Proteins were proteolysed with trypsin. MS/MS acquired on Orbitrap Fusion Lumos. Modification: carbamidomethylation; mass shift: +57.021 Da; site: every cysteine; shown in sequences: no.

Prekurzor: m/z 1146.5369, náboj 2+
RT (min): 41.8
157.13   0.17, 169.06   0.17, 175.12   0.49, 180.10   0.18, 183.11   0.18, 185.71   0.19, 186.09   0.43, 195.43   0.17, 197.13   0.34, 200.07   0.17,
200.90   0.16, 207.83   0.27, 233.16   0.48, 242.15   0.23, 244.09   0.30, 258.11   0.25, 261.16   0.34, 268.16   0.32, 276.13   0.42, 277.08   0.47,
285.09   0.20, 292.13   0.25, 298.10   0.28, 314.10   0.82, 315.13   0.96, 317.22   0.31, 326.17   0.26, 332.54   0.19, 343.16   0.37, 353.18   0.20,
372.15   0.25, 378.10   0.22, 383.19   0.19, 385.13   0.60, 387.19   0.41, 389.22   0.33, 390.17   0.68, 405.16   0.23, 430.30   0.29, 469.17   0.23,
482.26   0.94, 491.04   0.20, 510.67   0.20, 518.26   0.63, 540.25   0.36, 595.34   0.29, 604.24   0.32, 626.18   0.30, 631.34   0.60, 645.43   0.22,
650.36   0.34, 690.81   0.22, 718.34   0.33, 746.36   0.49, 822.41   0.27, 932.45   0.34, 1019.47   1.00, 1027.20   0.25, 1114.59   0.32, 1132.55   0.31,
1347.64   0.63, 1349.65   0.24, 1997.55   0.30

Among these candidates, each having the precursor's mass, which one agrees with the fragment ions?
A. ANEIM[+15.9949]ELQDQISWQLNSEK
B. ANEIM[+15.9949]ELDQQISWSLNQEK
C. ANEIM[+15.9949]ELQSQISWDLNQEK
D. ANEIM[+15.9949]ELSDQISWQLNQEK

ANEIM[+15.9949]ELQSQISWDLNQEK, candidate C. Number of matched b and y ions: 3 for A, 4 for B, 9 for C and 4 for D.

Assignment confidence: high, 99%
Fragment annotation: 518.26 is y4, 631.34 is y5 +L, 746.36 is y6 +D, 932.45 is y7 +W, 1019.47 is y8 +S, 1132.55 is y9 +I, 1347.64 is y11 +SQ, 186.09 is b2 +AN, 315.13 is b3 +E, 387.19 is y3-NH3, 169.06 is b2-NH3, 298.10 is b3-NH3, 343.16 is int(DLN), 372.15 is int(EIM[+15.9949]-H2O), 390.17 is int(EIM[+15.9949])